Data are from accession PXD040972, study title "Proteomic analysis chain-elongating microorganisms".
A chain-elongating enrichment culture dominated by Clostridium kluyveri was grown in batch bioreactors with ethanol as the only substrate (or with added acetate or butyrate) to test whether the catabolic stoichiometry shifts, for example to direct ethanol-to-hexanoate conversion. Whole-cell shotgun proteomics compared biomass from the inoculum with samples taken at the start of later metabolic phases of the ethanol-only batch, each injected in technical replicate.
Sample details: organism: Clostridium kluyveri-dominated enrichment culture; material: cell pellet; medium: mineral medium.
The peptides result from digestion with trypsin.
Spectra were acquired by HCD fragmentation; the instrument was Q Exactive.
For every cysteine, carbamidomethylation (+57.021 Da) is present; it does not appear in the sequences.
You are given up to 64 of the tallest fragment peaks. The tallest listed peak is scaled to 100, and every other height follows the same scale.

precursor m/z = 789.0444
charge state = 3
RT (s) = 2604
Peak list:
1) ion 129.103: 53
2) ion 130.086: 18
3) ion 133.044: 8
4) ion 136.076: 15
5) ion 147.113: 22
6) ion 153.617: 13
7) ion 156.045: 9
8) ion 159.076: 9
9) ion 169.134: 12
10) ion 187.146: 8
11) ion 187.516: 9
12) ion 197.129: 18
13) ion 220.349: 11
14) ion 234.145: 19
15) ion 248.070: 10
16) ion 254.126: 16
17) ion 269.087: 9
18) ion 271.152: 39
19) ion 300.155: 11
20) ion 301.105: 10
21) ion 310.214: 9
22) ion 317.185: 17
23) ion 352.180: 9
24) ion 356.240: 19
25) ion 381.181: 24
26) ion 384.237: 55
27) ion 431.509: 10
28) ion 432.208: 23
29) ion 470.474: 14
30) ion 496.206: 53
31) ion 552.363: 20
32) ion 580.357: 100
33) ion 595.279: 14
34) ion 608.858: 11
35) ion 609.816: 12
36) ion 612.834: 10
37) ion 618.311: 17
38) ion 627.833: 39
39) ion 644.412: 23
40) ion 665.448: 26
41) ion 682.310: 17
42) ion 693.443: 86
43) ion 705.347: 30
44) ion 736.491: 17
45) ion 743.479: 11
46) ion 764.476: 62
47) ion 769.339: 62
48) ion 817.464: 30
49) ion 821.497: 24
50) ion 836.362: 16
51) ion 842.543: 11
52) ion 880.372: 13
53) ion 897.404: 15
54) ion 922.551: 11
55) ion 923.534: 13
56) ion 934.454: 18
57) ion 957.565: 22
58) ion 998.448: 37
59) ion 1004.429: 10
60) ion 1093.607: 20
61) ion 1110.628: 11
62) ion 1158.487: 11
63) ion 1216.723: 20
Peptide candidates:
  NRIPVIAGTGNNCTQSSVDM[+15.9949]SK, almost certain
Modified residues: oxidation on M20 | Formula: C94H161N31O36S2 | Precursor mass error: -2.0 ppm | Precursor neutral mass: 2364.111 Da
Matched peaks: y1-H2O at 129.103, y1-NH3 at 130.086, Imm-C(cam) at 133.044, y1 at 147.113, int. GT at 159.076, int. PV-CO at 169.134, int. PV at 197.129, y2 at 234.145, b2-NH3 at 254.126, b2 at 271.152, int. IPV at 310.214, y3-CH4SO at 317.185, a3 at 356.240, y3 at 381.181, b3 at 384.237, y4-CH4SO at 432.208, y4 at 496.206, a5 at 552.363, b5 at 580.357, y5 at 595.279, y6-CH4SO at 618.311, a6 at 665.448, y6 at 682.310, b6 at 693.443, y7-CH4SO at 705.347, b7 at 764.476, y7 at 769.339, b8 at 821.497, y8-NH3 at 880.372, y8 at 897.404, b9 at 922.551, y9-CH4SO at 934.454, y9 at 998.448, b11 at 1093.607, y10 at 1158.487